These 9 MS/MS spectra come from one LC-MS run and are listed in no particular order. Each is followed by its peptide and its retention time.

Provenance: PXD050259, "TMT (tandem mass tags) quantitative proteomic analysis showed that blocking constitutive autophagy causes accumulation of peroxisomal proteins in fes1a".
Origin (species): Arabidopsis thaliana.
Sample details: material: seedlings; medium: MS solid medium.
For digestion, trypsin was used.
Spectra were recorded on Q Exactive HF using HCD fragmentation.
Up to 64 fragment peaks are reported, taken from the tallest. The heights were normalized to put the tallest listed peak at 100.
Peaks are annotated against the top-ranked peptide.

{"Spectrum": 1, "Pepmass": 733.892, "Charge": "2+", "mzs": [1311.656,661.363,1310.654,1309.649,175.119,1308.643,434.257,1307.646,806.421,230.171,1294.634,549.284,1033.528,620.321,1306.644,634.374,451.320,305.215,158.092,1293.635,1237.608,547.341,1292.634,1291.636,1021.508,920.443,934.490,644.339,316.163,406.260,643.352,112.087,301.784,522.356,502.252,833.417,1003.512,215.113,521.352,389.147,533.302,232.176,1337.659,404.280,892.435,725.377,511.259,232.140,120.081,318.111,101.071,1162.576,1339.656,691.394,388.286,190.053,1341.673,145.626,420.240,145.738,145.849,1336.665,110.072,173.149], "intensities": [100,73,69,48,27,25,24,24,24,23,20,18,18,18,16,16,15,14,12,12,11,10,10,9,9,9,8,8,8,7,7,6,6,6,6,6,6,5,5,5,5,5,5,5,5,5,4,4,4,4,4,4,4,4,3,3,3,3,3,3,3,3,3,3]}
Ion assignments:
  175.12 y1
  232.14 y2
  533.30 y5
  661.36 y6
  833.42 y8
  920.44 y9
  1033.53 y10
  434.26 b1
  547.34 b2
  634.37 b3
  691.39 b4
  806.42 b5
  1021.51 b7
  158.09 y1-NH3
  215.11 y2-NH3
  316.16 y3-NH3
  643.35 y6-H2O
  644.34 y6-NH3
  406.26 a1
  725.38 precursor-NH3++
  101.07 immonium Q
  112.09 immonium R-NH3
  305.22 whole tag
Candidates, best first: {"(tmtpro)-ELSGDQSLTGR": "almost certain"}
Recorded at 39.3 min

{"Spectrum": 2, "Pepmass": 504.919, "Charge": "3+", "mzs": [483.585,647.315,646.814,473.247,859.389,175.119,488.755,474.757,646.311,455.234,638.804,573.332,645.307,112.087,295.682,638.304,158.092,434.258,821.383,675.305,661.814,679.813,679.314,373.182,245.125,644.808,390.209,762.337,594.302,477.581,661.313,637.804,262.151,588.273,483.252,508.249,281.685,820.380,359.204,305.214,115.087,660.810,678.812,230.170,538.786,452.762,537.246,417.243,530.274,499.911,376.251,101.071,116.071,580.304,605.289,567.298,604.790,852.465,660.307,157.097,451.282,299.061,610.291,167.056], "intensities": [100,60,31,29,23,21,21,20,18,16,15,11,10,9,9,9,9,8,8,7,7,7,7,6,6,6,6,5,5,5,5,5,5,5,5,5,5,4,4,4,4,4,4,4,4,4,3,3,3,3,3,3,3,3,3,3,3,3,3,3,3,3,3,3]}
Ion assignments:
  175.12 y1
  262.15 y2
  390.21 y3
  537.25 y4
  434.26 b1
  295.68 b2++
  488.76 b6++
  158.09 y1-NH3
  245.13 y2-NH3
  373.18 y3-NH3
  473.25 y4-CH4SO
  588.27 y5-CH4SO
  675.31 y6-CH4SO
  762.34 y7-CH4SO
  859.39 y8-CH4SO
  573.33 b2-NH3
  660.81 b9-H2O++
  483.59 precursor-CH4SO+++
  101.07 immonium Q
  112.09 immonium R-NH3
  305.21 whole tag
  661.31 b9-H2O++ isotope
  661.81 b9-H2O++ 2nd isotope
Candidates, best first: {"(tmtpro)-ERPSSDM(ox)QSR": "almost certain"}
Recorded at 10.1 min

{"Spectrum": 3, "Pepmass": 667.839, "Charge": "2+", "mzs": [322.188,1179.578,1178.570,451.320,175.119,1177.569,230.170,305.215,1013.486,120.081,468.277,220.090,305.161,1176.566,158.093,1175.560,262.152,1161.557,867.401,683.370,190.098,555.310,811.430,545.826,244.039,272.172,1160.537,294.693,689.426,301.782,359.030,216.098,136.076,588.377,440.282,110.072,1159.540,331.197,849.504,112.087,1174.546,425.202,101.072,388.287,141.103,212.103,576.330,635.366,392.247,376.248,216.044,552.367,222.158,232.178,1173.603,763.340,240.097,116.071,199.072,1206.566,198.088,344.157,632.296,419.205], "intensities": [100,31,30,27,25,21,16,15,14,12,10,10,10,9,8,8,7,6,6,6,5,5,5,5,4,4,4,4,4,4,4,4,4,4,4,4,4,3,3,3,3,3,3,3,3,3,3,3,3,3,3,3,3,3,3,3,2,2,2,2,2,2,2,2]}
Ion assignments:
  175.12 y1
  322.19 y2
  867.40 y7
  468.28 b1
  555.31 b2
  683.37 b3
  811.43 b4
  1013.49 b6
  158.09 y1-NH3
  305.16 y2-NH3
  419.21 y3-H2O
  763.34 y6-NH3
  425.20 y7-H2O++
  440.28 a1
  198.09 internal SQ-H2O
  216.10 internal SQ
  344.16 internal SQQ
  101.07 immonium Q
  112.09 immonium R-NH3
  120.08 immonium F
  136.08 immonium Y
  305.22 whole tag
Candidates, best first: {"(tmtpro)-YSQQSDFR": "almost certain"}
Recorded at 31.9 min

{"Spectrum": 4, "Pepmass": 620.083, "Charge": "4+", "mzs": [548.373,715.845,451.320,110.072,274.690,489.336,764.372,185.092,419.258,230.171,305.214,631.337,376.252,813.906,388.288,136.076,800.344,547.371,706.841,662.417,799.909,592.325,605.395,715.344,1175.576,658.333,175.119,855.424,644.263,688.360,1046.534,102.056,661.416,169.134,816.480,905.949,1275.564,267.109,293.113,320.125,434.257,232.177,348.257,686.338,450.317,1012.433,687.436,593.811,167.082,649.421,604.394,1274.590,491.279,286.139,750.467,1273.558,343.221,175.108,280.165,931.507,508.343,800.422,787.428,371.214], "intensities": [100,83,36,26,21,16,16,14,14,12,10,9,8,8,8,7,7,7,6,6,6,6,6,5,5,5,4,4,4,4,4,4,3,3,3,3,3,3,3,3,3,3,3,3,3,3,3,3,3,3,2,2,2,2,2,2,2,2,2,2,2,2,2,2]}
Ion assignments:
  451.32 y1
  548.37 y2
  274.69 y2++
  649.42 y3
  750.47 y4
  419.26 b1
  631.34 b3
  688.36 b4
  787.43 b5
  593.81 b8++
  658.33 b9++
  715.85 b10++
  764.37 b11++
  813.91 b12++
  706.84 b10-H2O++
  855.42 b13-H2O++
  905.95 b14-H2O++
  102.06 immonium E
  305.21 whole tag
Candidates, best first: {"(tmtpro)-NPDGVQRDEDPVTTTPK(tmtpro)": "almost certain"}
Recorded at 37.5 min

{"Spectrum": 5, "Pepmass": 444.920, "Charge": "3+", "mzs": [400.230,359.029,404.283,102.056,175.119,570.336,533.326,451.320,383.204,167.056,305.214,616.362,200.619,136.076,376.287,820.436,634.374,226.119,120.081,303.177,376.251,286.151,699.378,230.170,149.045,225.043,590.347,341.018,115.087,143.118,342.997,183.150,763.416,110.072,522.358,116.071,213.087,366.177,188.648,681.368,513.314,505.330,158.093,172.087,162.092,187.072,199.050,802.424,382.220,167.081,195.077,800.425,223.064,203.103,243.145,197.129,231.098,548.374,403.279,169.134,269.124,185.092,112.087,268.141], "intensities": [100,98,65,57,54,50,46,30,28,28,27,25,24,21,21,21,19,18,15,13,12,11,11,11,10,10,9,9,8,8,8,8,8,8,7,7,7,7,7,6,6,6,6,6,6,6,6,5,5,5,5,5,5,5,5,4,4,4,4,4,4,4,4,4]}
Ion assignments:
  175.12 y1
  303.18 y2
  400.23 y3
  200.62 y3++
  513.31 y4
  570.34 y5
  699.38 y6
  800.43 y7
  404.28 b1
  533.33 b2
  634.37 b3
  763.42 b4
  820.44 b5
  158.09 y1-NH3
  286.15 y2-NH3
  382.22 y3-H2O
  383.20 y3-NH3
  681.37 y6-H2O
  616.36 b3-H2O
  802.42 b5-H2O
  376.29 a1
  505.33 a2
  187.07 internal EG
  203.10 internal ET-CO
  213.09 internal ET-H2O
  226.12 internal PQ
  231.10 internal ET
  102.06 immonium E
  112.09 immonium R-NH3
  305.21 whole tag
Candidates, best first: {"(tmtpro)-VETEGLPQR": "almost certain"}
Recorded at 37.7 min

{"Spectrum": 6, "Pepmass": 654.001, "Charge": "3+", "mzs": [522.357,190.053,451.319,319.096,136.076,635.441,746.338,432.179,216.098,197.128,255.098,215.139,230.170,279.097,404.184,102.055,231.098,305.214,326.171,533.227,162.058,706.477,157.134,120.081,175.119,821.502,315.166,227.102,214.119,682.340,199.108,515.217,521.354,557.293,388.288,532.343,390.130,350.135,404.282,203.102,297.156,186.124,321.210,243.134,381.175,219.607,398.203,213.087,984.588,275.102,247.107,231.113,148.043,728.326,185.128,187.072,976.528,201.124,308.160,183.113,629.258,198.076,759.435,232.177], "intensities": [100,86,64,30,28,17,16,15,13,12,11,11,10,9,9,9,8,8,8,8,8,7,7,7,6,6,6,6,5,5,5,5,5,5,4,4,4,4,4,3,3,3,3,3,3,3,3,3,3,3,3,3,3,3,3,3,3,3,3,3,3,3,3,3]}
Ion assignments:
  451.32 y1
  522.36 y2
  635.44 y3
  706.48 y4
  821.50 y5
  190.05 b1
  319.10 b2
  432.18 b3
  533.23 b4
  746.34 b6
  255.10 b2-CH4SO
  515.22 b4-H2O
  629.26 b5-H2O
  682.34 b6-CH4SO
  728.33 b6-H2O
  162.06 a1
  404.18 a3
  157.13 internal AI-CO
  183.11 internal VT-H2O
  185.13 internal AI
  186.12 internal NV-CO
  187.07 internal DA
  197.13 internal IT-H2O
  201.12 internal VT
  203.10 internal TE-CO
  213.09 internal TE-H2O
  214.12 internal NV
  215.14 internal IT
  216.10 internal TN
  231.10 internal TE
  243.13 internal EI
  279.10 internal YD
  297.16 internal TNV-H2O
  315.17 internal TNV
  350.14 internal YDA
  102.06 immonium E
  136.08 immonium Y
  305.21 whole tag
Candidates, best first: {"(ac)-M(ox)EITNVTEYDAIAK(tmtpro)": "almost certain"}
Recorded at 74.6 min

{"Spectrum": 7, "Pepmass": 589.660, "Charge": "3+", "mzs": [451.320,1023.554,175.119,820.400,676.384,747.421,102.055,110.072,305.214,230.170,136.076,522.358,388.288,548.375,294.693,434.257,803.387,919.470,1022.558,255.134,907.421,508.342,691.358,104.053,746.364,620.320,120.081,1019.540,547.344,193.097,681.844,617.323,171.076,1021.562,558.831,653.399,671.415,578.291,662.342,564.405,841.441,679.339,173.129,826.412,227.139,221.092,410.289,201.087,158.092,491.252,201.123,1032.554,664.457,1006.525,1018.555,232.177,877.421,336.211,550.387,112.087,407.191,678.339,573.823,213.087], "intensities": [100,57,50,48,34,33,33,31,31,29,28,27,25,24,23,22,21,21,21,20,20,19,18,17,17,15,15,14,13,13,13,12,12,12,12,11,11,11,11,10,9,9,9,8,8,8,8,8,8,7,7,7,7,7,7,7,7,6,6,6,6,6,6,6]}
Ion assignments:
  451.32 y1
  294.69 y2++
  434.26 b1
  620.32 b3
  691.36 b4
  820.40 b5
  919.47 b6
  1032.55 b7
  671.42 y3-CH4SO
  102.06 immonium E
  104.05 immonium M
  110.07 immonium H
  305.21 whole tag
Candidates, best first: {"(tmtpro)-EGEAEVLM(ox)HK(tmtpro)": "almost certain"}
Probably co-isolated: (tmtpro)-EIEAIGGNTSASASR (3+, m/z 589.65): y1 175.12, b2 547.34, y6 578.29, b3 676.38, y7 679.34, b4 747.42, y10 907.42
Recorded at 42.2 min

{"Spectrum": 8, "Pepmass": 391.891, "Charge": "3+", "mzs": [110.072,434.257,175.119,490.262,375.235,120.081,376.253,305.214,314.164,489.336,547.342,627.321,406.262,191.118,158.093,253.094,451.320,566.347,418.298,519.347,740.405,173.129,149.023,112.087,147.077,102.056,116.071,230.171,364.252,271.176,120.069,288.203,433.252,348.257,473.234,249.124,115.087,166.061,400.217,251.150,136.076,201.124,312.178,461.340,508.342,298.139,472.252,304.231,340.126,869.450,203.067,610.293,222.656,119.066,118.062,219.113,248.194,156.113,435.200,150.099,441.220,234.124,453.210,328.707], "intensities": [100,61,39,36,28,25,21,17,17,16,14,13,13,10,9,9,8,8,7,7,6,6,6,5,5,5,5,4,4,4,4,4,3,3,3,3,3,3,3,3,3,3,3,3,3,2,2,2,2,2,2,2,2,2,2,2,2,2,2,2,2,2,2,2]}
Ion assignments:
  175.12 y1
  288.20 y2
  375.24 y3
  490.26 y4
  627.32 y5
  314.16 y5++
  740.41 y6
  434.26 b1
  547.34 b2
  400.22 b4++
  158.09 y1-NH3
  271.18 y2-NH3
  472.25 y4-H2O
  473.23 y4-NH3
  610.29 y5-NH3
  406.26 a1
  519.35 a2
  173.13 internal SI-CO
  201.12 internal SI
  203.07 internal DS
  251.15 internal IH
  253.09 internal HD
  340.13 internal HDS
  453.21 internal IHDS
  102.06 immonium E
  110.07 immonium H
  112.09 immonium R-NH3
  305.21 whole tag
Candidates, best first: {"(tmtpro)-EIHDSIR": "almost certain"}
Recorded at 25.0 min

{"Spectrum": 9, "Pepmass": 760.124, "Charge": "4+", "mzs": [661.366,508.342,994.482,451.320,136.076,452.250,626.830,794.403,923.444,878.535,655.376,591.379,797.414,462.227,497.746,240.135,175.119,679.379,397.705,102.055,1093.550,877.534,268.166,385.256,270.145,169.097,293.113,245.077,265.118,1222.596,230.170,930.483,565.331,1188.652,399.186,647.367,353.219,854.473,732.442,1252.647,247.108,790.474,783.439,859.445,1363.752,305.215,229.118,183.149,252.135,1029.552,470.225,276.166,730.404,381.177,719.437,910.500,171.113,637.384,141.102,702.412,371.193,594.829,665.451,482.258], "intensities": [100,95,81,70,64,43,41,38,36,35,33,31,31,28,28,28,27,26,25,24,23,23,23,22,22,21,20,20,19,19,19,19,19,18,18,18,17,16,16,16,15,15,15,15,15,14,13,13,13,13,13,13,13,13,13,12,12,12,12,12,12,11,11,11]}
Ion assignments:
  451.32 y1
  508.34 y2
  655.38 y3
  783.44 y4
  854.47 y5
  1252.65 y9
  626.83 y9++
  452.25 b1
  565.33 b2
  679.38 b3
  794.40 b4
  923.44 b5
  994.48 b6
  1093.55 b7
  1222.60 b8
  591.38 y3-CH4SO
  719.44 y4-CH4SO
  790.47 y5-CH4SO
  1188.65 y9-CH4SO
  594.83 y9-CH4SO++
  661.37 b3-H2O
  730.40 b4-CH4SO
  859.45 b5-CH4SO
  930.48 b6-CH4SO
  1029.55 b7-CH4SO
  141.10 internal PA-CO
  169.10 internal PA
  171.11 internal AV
  229.12 internal VE
  245.08 internal DE
  252.14 internal PAT-H2O
  265.12 internal EY-CO
  268.17 internal VPA
  270.15 internal PAT
  293.11 internal EY
  399.19 internal PATE
  470.23 internal PATEA
  102.06 immonium E
  136.08 immonium Y
  305.22 whole tag
Candidates, best first: {"(tmtpro)-M(ox)LNDEAVEYEDGVPATEAQM(ox)GK(tmtpro)": "almost certain"}
Recorded at 58.9 min